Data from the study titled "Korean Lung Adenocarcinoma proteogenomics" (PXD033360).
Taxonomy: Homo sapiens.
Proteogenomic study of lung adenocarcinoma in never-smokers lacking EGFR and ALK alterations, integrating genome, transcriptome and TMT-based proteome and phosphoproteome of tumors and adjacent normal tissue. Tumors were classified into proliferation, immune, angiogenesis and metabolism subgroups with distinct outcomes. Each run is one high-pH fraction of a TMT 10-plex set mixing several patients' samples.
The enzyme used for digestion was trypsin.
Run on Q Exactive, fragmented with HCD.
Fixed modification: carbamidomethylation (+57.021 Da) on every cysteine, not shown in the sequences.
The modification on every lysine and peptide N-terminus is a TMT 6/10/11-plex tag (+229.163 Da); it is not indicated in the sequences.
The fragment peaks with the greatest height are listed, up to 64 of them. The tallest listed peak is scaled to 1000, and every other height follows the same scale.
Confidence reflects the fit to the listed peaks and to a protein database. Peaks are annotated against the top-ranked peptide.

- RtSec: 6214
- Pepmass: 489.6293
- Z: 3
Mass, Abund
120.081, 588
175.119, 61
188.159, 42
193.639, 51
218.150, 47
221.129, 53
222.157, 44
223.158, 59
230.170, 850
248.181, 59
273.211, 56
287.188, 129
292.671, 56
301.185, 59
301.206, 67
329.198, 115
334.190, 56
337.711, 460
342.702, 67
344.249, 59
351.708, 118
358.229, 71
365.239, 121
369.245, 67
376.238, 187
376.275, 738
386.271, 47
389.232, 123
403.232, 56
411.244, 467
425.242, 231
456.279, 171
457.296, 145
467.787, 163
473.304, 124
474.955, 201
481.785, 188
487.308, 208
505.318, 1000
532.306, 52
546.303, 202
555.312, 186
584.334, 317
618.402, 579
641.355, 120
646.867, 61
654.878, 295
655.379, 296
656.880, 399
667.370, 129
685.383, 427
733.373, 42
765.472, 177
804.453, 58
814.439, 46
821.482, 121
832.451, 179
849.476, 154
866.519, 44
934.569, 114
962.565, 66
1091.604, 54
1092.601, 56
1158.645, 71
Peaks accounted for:
m/z 376.275: y(1) +K
m/z 505.318: y(2) +E
m/z 618.402: y(3) +L
m/z 765.472: y(4) +F
m/z 866.519: y(5) +T
m/z 386.271: b(1) +R
m/z 193.639: b(1)++
m/z 473.304: b(2) +S
m/z 301.185: b(3)++ +Q
m/z 351.708: b(4)++ +T
m/z 849.476: b(5) +F
m/z 425.242: b(5)++
m/z 962.565: b(6) +L
m/z 481.785: b(6)++
m/z 1091.604: b(7) +E
m/z 546.303: b(7)++
m/z 487.308: y(2)-H2O
m/z 532.306: y(7)-H2O++
m/z 456.279: b(2)-NH3
m/z 584.334: b(3)-NH3
m/z 292.671: b(3)-NH3++
m/z 685.383: b(4)-NH3
m/z 342.702: b(4)-H2O++
m/z 832.451: b(5)-NH3
m/z 821.482: a(5)
m/z 934.569: a(6)
m/z 120.081: imm F
m/z 230.170: cleaved tag
m/z 1092.601: b(7) 13C
First choice: RSQTFLEK
Probability: 0.99
Alternatives: none in contention
Mods: only the fixed ones
Error: +0.1 ppm
Share of listed intensity explained: 60%
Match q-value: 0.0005
Protein: Torsin-1A-interacting protein 1 (TOR1AIP1, Q5JTV8)
Location: 389-396
Taxon: Homo sapiens
Neutral mass: 1465.866 Da
Order not fixed by the main ion series: none